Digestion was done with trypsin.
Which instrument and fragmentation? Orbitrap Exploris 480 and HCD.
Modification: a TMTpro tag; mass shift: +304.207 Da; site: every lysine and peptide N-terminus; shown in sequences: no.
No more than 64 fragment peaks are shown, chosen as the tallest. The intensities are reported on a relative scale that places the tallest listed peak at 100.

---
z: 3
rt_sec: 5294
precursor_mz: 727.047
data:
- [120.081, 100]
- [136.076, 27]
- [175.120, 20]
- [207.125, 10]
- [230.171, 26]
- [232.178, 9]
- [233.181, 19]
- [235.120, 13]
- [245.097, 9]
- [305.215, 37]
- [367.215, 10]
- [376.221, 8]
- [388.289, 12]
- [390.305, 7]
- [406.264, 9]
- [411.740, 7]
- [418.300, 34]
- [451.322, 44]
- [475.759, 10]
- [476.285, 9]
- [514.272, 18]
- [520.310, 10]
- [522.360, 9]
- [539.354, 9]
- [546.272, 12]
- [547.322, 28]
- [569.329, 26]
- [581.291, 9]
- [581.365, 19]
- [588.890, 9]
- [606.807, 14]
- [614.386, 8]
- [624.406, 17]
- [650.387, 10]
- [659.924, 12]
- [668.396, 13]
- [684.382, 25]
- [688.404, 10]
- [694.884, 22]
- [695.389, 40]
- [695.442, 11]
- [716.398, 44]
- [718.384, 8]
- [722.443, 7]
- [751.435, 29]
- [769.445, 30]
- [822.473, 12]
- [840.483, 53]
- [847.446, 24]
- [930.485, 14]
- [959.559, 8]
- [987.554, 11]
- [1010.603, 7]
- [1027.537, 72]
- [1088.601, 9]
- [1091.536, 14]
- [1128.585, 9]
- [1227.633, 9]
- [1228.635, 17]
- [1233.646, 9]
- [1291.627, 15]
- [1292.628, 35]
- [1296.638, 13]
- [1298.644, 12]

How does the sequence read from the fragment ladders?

The neutral mass calculated from the precursor m/z 727.047 and charge 3+ is 2178.119 Da.

y ions, from the C-terminus, starting at water plus a proton (19.018):
y1 175.120: +156.102 = R
y(n) 476.285: +301.165 = a stretch of undetermined residues
y(n) 547.322: +71.037 = A
y(n) 684.382: +137.060 = H
y(n) 847.446: +163.064 = Y
y(n) 1091.536: +244.090 = a gap (could be M(+15.99) + P, in either order)
The gap from the last y ion to the whole peptide (MH+) is 1087.59, which corresponds to a stretch of undetermined residues

b ladder, read from the N-terminal end, beginning with a proton (1.007):
b1 418.300: +417.293 = L/I with the terminal +304.21
b2 581.365: +163.065 = Y
b3 668.396: +87.031 = S
b4 769.445: +101.049 = T
b5 840.483: +71.038 = A
b6 987.554: +147.071 = F
b7 1088.601: +101.047 = T

Partial sequence: LYSTAFT{244.090}YHA{301.165}R. Any L could be I.

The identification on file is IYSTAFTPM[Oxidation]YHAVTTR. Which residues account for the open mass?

- PM[Oxidation]: calculated 244.088, observed 244.090
- VTT: calculated 301.164, observed 301.165
Whole peptide: calculated 2178.110 Da, measured 2178.119.

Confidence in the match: 99%
Annotated peaks:
175.120,y1
476.285,y4
547.322,y5
684.382,y6
847.446,y7
1091.536,y9
546.272,y9++
418.300,b1
581.365,b2
668.396,b3
769.445,b4
840.483,b5
987.554,b6
1088.601,b7
930.485,y8-CH4SO
1027.537,y9-CH4SO
514.272,y9-CH4SO++
1128.585,y10-CH4SO
650.387,b3-H2O
751.435,b4-H2O
822.473,b5-H2O
390.305,a1
959.559,a6
120.081,Imm-F
136.076,Imm-Y
305.215,tag ion